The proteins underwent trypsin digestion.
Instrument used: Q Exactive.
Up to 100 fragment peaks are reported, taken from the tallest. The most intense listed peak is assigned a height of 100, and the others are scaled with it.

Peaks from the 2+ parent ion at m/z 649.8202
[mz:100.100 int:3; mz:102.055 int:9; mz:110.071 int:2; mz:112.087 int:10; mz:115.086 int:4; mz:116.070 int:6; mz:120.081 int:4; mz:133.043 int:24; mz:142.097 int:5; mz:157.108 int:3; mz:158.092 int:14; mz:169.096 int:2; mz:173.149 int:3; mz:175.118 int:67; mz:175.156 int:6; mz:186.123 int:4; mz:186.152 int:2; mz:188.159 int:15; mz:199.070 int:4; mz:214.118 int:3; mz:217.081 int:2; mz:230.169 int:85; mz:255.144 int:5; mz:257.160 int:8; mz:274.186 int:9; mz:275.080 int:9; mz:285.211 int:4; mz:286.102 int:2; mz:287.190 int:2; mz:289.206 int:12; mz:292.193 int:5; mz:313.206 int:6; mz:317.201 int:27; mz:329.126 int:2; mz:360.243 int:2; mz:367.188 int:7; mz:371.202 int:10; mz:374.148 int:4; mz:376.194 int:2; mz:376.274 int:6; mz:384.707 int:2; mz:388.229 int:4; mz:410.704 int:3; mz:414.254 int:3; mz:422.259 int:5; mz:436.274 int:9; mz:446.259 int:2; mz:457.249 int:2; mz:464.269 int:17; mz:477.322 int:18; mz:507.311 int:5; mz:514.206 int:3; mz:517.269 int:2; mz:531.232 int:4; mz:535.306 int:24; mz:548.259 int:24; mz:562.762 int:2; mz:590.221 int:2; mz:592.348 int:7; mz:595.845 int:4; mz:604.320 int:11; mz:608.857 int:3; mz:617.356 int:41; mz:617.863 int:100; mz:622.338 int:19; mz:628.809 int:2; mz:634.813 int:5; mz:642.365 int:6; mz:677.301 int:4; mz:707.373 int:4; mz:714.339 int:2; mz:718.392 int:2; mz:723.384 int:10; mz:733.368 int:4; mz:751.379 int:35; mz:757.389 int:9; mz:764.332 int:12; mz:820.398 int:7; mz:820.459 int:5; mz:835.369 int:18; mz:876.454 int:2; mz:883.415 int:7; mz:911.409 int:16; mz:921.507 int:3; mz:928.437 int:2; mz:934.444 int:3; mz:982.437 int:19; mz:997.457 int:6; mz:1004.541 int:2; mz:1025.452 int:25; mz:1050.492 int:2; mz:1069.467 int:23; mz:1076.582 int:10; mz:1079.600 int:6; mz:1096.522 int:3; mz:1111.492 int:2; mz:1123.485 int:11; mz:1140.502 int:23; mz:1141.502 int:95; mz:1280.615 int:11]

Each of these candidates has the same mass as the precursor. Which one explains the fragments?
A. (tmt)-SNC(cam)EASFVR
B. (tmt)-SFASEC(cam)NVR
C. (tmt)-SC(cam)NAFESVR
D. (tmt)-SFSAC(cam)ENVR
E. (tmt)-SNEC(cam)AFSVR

B fits best. The b and y ions that match come to 5 for A, 15 for B, 5 for C, 12 for D and 5 for E.

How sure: high
Fragment annotation:
* 102.055 = Imm-E
* 112.087 = Imm-R-NH3
* 120.081 = Imm-F
* 133.043 = Imm-C(cam)
* 157.108 = y1-H2O
* 158.092 = y1-NH3
* 175.118 = y1
* 230.169 = tag ion
* 257.160 = y2-NH3
* 274.186 = y2
* 289.206 = a1
* 317.201 = b1
* 371.202 = y3-NH3
* 374.148 = C(cam)NV internal
* 388.229 = y3
* 436.274 = a2
* 446.259 = b2-H2O
* 464.269 = b2
* 507.311 = a3
* 531.232 = y4-NH3
* 535.306 = b3
* 548.259 = y4
* 622.338 = b4
* 677.301 = y5
* 723.384 = a5
* 733.368 = b5-H2O
* 751.379 = b5
* 764.332 = y6
* 835.369 = y7
* 883.415 = a6
* 911.409 = b6
* 982.437 = y8
* 997.457 = a7
* 1025.452 = b7